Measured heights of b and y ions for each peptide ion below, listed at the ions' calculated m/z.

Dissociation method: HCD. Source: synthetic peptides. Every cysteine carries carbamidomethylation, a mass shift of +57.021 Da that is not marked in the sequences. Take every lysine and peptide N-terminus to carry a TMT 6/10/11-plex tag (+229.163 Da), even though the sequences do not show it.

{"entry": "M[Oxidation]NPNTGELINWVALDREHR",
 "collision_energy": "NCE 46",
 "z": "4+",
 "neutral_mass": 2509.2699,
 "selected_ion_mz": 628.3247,
 "peak_mz": [175.119, 299.164, 312.178, 377.206, 441.220, 448.738, 491.249, 498.273, 591.312, 597.322, 648.334, 702.344, 704.876, 761.418, 779.393, 854.450, 896.470],
 "int": [93, 26, 60, 38, 18, 8, 100, 8, 11, 16, 18, 11, 10, 5, 4, 6, 4],
 "ion": ["y1", "y4(2+)", "y2", "b1", "y3", "y7(2+)", "b2", "y8(2+)", "y9(2+)", "y4", "y10(2+)", "b4", "y11(2+)", "y12(2+)", "b18(3+)", "y14(2+)", "y7"]}

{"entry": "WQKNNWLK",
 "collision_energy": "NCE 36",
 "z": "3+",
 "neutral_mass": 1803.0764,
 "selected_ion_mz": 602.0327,
 "peak_mz": [376.276, 416.250, 451.287, 489.360, 508.308, 544.308, 565.330, 630.895, 658.369, 675.439, 694.924, 714.911, 789.482, 903.525, 1129.652],
 "int": [100, 23, 15, 51, 18, 16, 53, 19, 36, 30, 35, 23, 14, 15, 7],
 "ion": ["y1", "b1", "b3(2+)", "y2", "b4(2+)", "b2", "b5(2+)", "y6(2+)", "b6(2+)", "y3", "y7(2+)", "b7(2+)", "y4", "y5", "b5"]}

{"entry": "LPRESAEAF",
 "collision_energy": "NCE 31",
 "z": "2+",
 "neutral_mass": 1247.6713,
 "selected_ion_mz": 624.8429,
 "peak_mz": [166.086, 237.123, 343.254, 363.229, 366.166, 406.745, 442.264, 506.785, 542.303, 596.408, 653.278, 809.379, 883.520, 906.432, 1012.562, 1083.600],
 "int": [26, 18, 33, 8, 2, 5, 7, 100, 51, 1, 3, 1, 3, 47, 12, 5],
 "ion": ["y1", "y2", "b1", "b4(2+)", "y3", "b5(2+)", "b6(2+)", "b7(2+)", "b8(2+)", "b3", "y6", "y7", "b6", "y8", "b7", "b8"]}

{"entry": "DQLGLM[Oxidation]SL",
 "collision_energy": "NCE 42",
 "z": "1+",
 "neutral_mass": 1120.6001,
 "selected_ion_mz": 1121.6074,
 "peak_mz": [219.134, 345.197, 473.256, 586.340, 643.361, 756.445],
 "int": [1, 100, 80, 27, 51, 8],
 "ion": ["y2", "b1", "b2", "b3", "b4", "b5"]}

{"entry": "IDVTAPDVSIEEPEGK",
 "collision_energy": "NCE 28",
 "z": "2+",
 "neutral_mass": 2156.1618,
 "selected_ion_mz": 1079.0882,
 "peak_mz": [343.254, 376.276, 433.297, 458.281, 557.350, 658.397, 659.393, 714.875, 729.434, 750.393, 788.435, 826.487, 917.478, 941.514, 1030.562, 1040.583, 1117.594, 1127.615, 1216.662, 1240.699, 1331.689, 1369.741, 1428.742, 1498.784, 1499.779, 1699.895],
 "int": [21, 9, 34, 59, 37, 45, 95, 3, 100, 1, 24, 2, 15, 30, 6, 15, 15, 5, 16, 4, 2, 6, 24, 9, 9, 2],
 "ion": ["b1", "y1", "y2", "b2", "b3", "b4", "y4", "y11(2+)", "b5", "y12(2+)", "y5", "b6", "y6", "b7", "y7", "b8", "y8", "b9", "y9", "b10", "y10", "b11", "y11", "b12", "y12", "y14"]}

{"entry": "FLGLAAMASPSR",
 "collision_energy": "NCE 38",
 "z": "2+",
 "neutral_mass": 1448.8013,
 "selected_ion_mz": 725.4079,
 "peak_mz": [175.119, 262.151, 359.204, 377.239, 446.236, 490.323, 517.273, 547.344, 648.313, 660.428, 719.350, 731.465, 790.388, 802.502, 903.472, 933.543, 960.493, 1004.580, 1073.577, 1091.612, 1275.697],
 "int": [39, 2, 24, 100, 11, 38, 11, 45, 11, 38, 16, 46, 27, 64, 10, 22, 51, 19, 46, 15, 9],
 "ion": ["y1", "y2", "y3", "b1", "y4", "b2", "y5", "b3", "y6", "b4", "y7", "b5", "y8", "b6", "y9", "b7", "y10", "b8", "y11", "b9", "b11"]}

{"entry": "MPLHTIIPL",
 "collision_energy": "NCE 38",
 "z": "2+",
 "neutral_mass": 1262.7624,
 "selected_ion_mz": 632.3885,
 "peak_mz": [229.155, 342.239, 354.707, 361.211, 405.231, 458.263, 461.773, 518.315, 571.348, 708.406, 809.454, 922.538, 1035.622],
 "int": [66, 5, 64, 12, 100, 2, 7, 2, 42, 9, 11, 8, 4],
 "ion": ["y2", "y3", "b4(2+)", "b1", "b5(2+)", "b2", "b6(2+)", "b7(2+)", "b3", "b4", "b5", "b6", "b7"]}

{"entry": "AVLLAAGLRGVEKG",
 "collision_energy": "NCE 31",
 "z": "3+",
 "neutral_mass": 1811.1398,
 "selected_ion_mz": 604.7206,
 "peak_mz": [301.207, 400.276, 433.297, 513.360, 547.866, 562.340, 576.377, 593.859, 626.444, 650.401, 661.408, 690.432, 697.481, 706.943, 718.430, 756.477, 768.518, 825.540],
 "int": [52, 48, 62, 34, 100, 65, 27, 18, 53, 40, 20, 61, 44, 75, 93, 72, 21, 42],
 "ion": ["b1", "b2", "y2", "b3", "b9(2+)", "y3", "b10(2+)", "y10(2+)", "b4", "y11(2+)", "y4", "b12(2+)", "b5", "y12(2+)", "y5", "y13(2+)", "b6", "b7"]}

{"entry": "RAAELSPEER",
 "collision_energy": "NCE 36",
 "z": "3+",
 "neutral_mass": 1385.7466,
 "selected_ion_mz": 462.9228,
 "peak_mz": [175.119, 193.639, 229.158, 264.676, 265.632, 304.162, 309.148, 329.198, 385.740, 429.256, 433.204, 477.782, 530.257, 542.303, 606.825, 617.289, 657.388, 730.373, 770.472, 857.504, 859.416, 930.453, 1001.490, 1083.600],
 "int": [69, 12, 5, 8, 37, 100, 4, 72, 23, 72, 14, 14, 89, 87, 24, 54, 20, 28, 8, 14, 5, 6, 5, 3],
 "ion": ["y1", "b1(2+)", "b2(2+)", "b3(2+)", "y4(2+)", "y2", "y5(2+)", "b4(2+)", "b5(2+)", "b6(2+)", "y3", "b7(2+)", "y4", "b8(2+)", "b9(2+)", "y5", "b4", "y6", "b5", "b6", "y7", "y8", "y9", "b8"]}

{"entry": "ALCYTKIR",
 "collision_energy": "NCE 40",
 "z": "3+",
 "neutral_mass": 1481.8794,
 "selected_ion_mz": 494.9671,
 "peak_mz": [175.119, 288.203, 301.207, 323.234, 373.758, 414.291, 455.290, 535.305, 574.322, 591.847, 598.349, 645.461, 737.385, 746.509, 838.433, 909.572, 1069.603, 1182.687],
 "int": [100, 12, 55, 4, 4, 72, 5, 16, 65, 35, 53, 4, 19, 10, 14, 12, 17, 7],
 "ion": ["y1", "y2", "b1", "y3(2+)", "y4(2+)", "b2", "y5(2+)", "y6(2+)", "b3", "y7(2+)", "b6(2+)", "y3", "b4", "y4", "b5", "y5", "y6", "y7"]}

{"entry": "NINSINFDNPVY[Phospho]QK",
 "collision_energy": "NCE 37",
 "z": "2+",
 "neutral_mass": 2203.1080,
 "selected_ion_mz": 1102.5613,
 "peak_mz": [344.213, 376.276, 457.297, 504.334, 571.340, 658.372, 747.364, 771.456, 885.499, 943.485, 1032.568, 1057.528, 1147.594, 1261.637],
 "int": [55, 100, 23, 26, 29, 35, 21, 21, 19, 29, 5, 16, 20, 13],
 "ion": ["b1", "y1", "b2", "y2", "b3", "b4", "y3", "b5", "b6", "y5", "b7", "y6", "b8", "b9"]}

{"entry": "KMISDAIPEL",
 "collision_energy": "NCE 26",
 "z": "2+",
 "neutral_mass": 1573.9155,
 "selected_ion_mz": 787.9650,
 "peak_mz": [261.145, 358.197, 471.281, 517.309, 552.828, 587.428, 609.370, 657.896, 718.469, 722.418, 831.553, 1033.612, 1104.649, 1217.733],
 "int": [3, 84, 2, 27, 44, 1, 100, 3, 1, 13, 2, 6, 14, 47],
 "ion": ["y2", "y3", "y4", "b5(2+)", "b6(2+)", "b1", "b7(2+)", "b8(2+)", "b2", "b9(2+)", "b3", "b5", "b6", "b7"]}